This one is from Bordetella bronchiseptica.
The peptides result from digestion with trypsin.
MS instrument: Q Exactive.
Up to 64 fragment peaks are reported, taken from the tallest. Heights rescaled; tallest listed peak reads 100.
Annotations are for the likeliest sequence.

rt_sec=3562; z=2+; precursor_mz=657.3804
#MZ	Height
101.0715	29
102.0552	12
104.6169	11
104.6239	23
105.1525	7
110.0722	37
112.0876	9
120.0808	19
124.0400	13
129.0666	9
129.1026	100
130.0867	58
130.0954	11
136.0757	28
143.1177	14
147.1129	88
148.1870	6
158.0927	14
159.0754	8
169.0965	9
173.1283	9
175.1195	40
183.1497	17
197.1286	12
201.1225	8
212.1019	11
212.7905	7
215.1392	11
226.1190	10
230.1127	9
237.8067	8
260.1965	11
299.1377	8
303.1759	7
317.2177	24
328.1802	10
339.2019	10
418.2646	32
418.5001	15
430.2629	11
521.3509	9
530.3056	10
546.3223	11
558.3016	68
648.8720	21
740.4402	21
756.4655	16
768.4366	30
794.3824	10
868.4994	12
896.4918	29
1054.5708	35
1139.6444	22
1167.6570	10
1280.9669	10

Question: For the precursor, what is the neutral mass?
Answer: M = (m/z − 1.00728) × 2 = 1312.746 Da.

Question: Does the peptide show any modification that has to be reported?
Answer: No, nothing to report.

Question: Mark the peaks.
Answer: 129.1026 y1-H2O | 147.1129 y1 | 558.3016 b5 | 130.0867 y1-NH3 | 1054.5708 b10 | 418.2646 y4 | 768.4366 b7 | 101.0715 imm(Q) | 896.4918 b8 | 317.2177 y3 | 1139.6444 y11-H2O | 740.4402 a7 | 648.8720 parent-NH3++ | 756.4655 y7 | 868.4994 a8 | 546.3223 y5 | 212.1019 int. QT-H2O | 260.1965 y2 | 226.1190 int. QP | 530.3056 a5 | 339.2019 int. QPL | 328.1802 b6++ | 1167.6570 b11 | 112.0876 imm(R-NH3) | 230.1127 int. QT | 159.0754 int. TG

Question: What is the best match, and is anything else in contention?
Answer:
1. RSVSQPLQTGIK | very high, 99%

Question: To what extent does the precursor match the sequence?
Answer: Taking 657.3804 as the calculated m/z, the error equals 0.0 ppm.